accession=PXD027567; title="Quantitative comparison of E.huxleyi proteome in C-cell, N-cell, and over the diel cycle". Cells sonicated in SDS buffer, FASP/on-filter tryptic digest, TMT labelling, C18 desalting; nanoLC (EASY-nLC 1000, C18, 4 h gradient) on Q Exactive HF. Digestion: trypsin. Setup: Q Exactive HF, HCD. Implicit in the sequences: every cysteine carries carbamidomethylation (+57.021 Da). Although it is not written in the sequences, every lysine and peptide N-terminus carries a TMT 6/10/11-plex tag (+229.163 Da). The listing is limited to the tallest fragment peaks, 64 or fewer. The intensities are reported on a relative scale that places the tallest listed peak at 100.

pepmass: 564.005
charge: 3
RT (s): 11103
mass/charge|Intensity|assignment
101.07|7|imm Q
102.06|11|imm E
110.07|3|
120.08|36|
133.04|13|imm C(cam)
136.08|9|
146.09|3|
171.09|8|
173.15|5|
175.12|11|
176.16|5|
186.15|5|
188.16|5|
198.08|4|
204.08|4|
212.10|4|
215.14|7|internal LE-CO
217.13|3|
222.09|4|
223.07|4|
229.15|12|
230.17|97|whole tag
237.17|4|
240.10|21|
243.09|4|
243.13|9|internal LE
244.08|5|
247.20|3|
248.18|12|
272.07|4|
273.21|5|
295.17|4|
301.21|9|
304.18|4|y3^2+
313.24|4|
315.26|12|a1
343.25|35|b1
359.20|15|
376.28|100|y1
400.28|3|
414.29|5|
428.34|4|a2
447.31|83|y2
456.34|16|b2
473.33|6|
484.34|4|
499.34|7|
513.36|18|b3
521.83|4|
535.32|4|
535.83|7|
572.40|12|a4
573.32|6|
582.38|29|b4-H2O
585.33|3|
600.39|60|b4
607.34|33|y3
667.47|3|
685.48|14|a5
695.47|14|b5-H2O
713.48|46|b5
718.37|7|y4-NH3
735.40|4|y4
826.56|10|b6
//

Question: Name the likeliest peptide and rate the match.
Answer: LIGSLLEQCAK, probability 0.99